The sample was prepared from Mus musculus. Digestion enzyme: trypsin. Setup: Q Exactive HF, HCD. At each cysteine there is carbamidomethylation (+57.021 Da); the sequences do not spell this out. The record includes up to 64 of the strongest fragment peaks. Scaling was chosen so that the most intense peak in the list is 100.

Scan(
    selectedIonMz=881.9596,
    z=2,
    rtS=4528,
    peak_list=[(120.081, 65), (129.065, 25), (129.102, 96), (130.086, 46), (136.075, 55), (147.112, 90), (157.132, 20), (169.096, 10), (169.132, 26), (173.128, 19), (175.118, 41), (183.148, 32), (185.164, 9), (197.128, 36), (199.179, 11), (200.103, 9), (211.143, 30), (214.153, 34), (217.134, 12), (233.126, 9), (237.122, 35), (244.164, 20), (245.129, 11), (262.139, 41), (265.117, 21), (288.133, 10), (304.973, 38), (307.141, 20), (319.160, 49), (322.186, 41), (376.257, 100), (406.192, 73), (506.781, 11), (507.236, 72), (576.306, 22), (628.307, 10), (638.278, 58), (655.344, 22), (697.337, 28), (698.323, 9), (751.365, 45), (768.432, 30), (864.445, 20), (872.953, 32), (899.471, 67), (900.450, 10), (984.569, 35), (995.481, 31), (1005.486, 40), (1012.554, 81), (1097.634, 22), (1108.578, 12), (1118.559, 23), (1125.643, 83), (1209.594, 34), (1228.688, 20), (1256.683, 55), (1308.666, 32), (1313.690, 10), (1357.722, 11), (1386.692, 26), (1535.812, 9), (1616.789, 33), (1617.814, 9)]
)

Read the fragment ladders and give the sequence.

Precursor neutral mass is 1761.905 Da (m/z 881.9596, charge state 2+).

With water plus a proton (19.018) as the starting point, the y ladder from the C-terminus reads:
y1 147.112: +128.094 = K
y2 262.139: +115.027 = D
y3 319.160: +57.021 = G
y4 406.192: +87.032 = S
y5 507.236: +101.044 = T
y6 638.278: +131.042 = M
y7 751.365: +113.087 = L/I
y8 864.445: +113.080 = L/I
y9 995.481: +131.036 = M
y10 1108.578: +113.097 = L/I
Last y -> MH+ (whole peptide): 654.33 = a gap, not read here

Reading from the N-terminal end, the b series starts at a proton (1.007):
b(n) 655.344: +654.337 = a gap, not read here
b(n) 768.432: +113.088 = L/I
b(n) 899.471: +131.039 = M
b(n) 1012.554: +113.083 = L/I
b(n) 1125.643: +113.089 = L/I
b(n) 1256.683: +131.040 = M
b(n) 1357.722: +101.039 = T
b(n) 1616.789: +259.067 = a gap, not read here
Remaining mass between the last b ion and MH+ - H2O: 128.11 = K

Reading, N- to C-terminus: {654.337}LMLLMTSGDK (unresolved stretches are given as masses). Each L may be isoleucine.

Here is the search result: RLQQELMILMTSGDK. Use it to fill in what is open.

654.337 = RLQQE (calculated 654.345)
Total: 1761.912 Da calculated, 1761.905 Da from the precursor.

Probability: 99%
Peak labels: y1-H2O 129.102 | y1-NH3 130.086 | y1 147.112 | int(LM-CO) 217.134 | int(LM) 245.129 | y2 262.139 | y3 319.160 | y4 406.192 | b8²⁺ 506.781 | y5 507.236 | y6 638.278 | b5 655.344 | y7 751.365 | b6 768.432 | y8 864.445 | p-H2O²⁺ 872.953 | b7 899.471 | y9 995.481 | b8 1012.554 | y10 1108.578 | b9 1125.643 | a10 1228.688 | b10 1256.683 | b11 1357.722 | b14 1616.789